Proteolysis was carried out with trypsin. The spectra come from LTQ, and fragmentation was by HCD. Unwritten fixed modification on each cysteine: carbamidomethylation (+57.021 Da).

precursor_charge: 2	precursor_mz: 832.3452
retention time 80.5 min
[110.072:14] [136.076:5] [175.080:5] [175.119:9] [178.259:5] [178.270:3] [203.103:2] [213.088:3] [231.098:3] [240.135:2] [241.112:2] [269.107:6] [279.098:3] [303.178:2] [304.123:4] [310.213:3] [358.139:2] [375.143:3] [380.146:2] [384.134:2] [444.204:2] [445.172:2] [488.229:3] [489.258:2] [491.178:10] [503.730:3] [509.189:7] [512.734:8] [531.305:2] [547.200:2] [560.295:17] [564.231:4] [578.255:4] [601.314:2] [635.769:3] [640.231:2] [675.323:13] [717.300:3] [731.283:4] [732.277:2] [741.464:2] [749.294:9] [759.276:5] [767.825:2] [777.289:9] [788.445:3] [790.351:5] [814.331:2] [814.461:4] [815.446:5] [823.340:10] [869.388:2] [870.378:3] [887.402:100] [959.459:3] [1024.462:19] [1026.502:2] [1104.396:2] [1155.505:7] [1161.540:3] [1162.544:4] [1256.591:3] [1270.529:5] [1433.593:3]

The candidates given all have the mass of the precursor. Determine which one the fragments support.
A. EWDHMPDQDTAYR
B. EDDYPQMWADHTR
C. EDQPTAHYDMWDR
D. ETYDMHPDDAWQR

Answer: D
Matched b and y ions: 2 for A, 2 for B, 2 for C and 22 for D.

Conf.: 0.99
Fragment ions:
- immonium H, 110.072
- immonium Y, 136.076
- y1+, 175.119
- a2+, 203.103
- b2-H2O+, 213.088
- b2+, 231.098
- internal MH-CO, 241.112
- internal MH, 269.107
- internal YD, 279.098
- y2+, 303.178
- b6-H2O++, 380.146
- internal DMH, 384.134
- y7++, 444.204
- y3+, 489.258
- b4-H2O+, 491.178
- y8-H2O++, 503.730
- b4+, 509.189
- y8++, 512.734
- internal YDMH, 547.200
- y4+, 560.295
- y9++, 578.255
- y10++, 635.769
- b5+, 640.231
- y5+, 675.323
- y11++, 717.300
- a6+, 749.294
- b6-H2O+, 759.276
- y12++, 767.825
- b6+, 777.289
- y6+, 790.351
- precursor-H2O++, 823.340
- y7-H2O+, 869.388
- y7-NH3+, 870.378
- y7+, 887.402
- y8+, 1024.462
- b9+, 1104.396
- y9+, 1155.505
- y10+, 1270.529
- y11+, 1433.593